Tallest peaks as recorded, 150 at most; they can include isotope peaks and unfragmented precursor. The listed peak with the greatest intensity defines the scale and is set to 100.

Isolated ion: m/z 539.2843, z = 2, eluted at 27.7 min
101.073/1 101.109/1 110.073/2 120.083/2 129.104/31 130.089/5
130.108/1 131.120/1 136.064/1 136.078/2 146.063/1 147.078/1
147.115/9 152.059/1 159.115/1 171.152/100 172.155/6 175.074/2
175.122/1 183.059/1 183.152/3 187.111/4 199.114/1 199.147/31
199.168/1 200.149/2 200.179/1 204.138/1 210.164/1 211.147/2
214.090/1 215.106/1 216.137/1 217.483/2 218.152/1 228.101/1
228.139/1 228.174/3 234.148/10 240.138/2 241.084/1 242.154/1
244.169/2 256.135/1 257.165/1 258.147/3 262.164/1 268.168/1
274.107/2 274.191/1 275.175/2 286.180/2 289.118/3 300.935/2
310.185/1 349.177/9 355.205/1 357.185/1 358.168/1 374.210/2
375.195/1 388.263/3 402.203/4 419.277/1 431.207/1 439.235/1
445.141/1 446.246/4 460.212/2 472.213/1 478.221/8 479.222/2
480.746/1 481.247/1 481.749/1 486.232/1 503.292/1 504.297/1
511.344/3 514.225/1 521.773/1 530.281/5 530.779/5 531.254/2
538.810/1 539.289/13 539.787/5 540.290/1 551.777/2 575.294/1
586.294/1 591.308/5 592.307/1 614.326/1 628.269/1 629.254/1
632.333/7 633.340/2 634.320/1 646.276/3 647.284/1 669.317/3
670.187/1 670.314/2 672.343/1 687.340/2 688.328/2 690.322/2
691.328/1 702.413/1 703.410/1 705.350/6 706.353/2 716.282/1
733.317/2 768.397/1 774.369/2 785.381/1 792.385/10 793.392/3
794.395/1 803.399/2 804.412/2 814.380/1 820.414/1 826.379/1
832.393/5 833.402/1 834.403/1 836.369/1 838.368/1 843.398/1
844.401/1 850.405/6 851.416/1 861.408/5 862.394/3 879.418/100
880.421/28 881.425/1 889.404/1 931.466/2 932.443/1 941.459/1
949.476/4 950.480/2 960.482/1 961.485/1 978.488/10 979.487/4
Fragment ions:
171.152: a2
879.418: y8
129.104: y1-H2O
199.147: b2
880.421: y8 isotope
234.148: y2
978.488: y9
792.385: y7
147.115: y1
349.177: y3
478.221: y4
705.350: y6
172.155: a2 isotope
591.308: y5
861.408: y8-H2O
530.779: parent-H2O^2+ isotope
530.281: parent-H2O^2+
130.089: y1-NH3
402.203: int(SSNL)
187.111: int(VS)
979.487: y9 isotope
289.118: int(SSN)
793.392: y7 isotope
862.394: y8-NH3
460.212: y4-H2O
286.180: b3
688.328: y6-NH3
200.149: b2 isotope
774.369: y7-H2O
687.340: y6-H2O
479.222: y4 isotope
706.353: y6 isotope
175.074: int(SS)
101.109: immonium K
216.137: y2-H2O
881.425: y8 2nd isotope
592.307: y5 isotope
480.746: y9-H2O^2+
357.185: int(NLE)
130.108: y1-H2O isotope
147.078: int(SS-CO)
961.485: y9-H2O isotope
228.139: int(NL)
960.482: y9-H2O
472.213: int(NLED)
794.395: y7 2nd isotope
431.207: y8-H2O^2+
355.205: b4-H2O
358.168: int(LED)
481.247: y9-H2O^2+ isotope
159.115: int(VS-CO)
481.749: y9-H2O^2+ 2nd isotope
268.168: b3-H2O
Candidate sequences:
1. VVSSNLEDSK (prob. 99%)
Chemical formula: C44H76N12O19
Precursor error: +17.7 ppm
Measured neutral mass: 1076.554 Da

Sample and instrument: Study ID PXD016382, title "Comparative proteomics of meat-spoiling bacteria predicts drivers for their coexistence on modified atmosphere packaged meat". Recorded for this sample: material: bacterial cells; medium: meat simulation medium; time: exponential growth phase. Digestion: trypsin. The mass spectrometer used was Q Exactive HF-X, with HCD as the fragmentation method.